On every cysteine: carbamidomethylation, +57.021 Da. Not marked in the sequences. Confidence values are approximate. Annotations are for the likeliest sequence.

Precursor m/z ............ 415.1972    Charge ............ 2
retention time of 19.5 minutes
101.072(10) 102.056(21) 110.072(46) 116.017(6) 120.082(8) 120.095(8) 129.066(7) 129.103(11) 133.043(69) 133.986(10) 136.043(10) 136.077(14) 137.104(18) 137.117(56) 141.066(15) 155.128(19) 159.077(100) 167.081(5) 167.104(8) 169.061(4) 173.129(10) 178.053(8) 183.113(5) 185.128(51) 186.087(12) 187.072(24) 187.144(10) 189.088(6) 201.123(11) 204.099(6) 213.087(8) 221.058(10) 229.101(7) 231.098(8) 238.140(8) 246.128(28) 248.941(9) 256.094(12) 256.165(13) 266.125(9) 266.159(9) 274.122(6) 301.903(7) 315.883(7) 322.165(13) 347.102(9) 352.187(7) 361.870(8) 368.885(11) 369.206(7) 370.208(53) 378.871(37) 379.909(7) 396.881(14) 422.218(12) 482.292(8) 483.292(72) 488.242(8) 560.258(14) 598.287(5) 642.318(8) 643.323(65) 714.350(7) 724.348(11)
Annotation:
m/z 185.128: y1
m/z 256.165: y2
m/z 370.208: y3
m/z 483.292: y4
m/z 643.323: y5
m/z 322.165: y5++
m/z 187.072: b2
m/z 347.102: b3
m/z 169.061: b2-H2O
m/z 159.077: a2
m/z 133.043: imm C(cam)
What it could be:
1. DACLNAR(+10.01): very high, 99%
Elemental formula: C25[13C]6H54N8[15N]4O12S
Theoretical neutral mass: 828.3788 Da
Intensity explained: 43%
Bond coverage: 5 of 6
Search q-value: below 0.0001
Precursor neutral mass: 828.380 Da
Stretches of unproven order: D1-A2

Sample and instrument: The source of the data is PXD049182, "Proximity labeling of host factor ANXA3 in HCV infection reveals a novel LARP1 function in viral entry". SILAC-labeled Huh7.5 cells, biotin labeling, streptavidin pull-down of mixed light/heavy lysates, SDS-PAGE and in-gel trypsin digestion; nanoAcquity C18 60 min gradient, Q Exactive DDA top15 HCD. Experimental condition: organism: Homo sapiens; hepatitis C virus; strain: Huh7.5; material: cell lysate streptavidin pull-down; extract: biotinylated proteins, streptavidin enrichment, in-gel trypsin digest. Cleaved with trypsin. Setup: Q Exactive, HCD.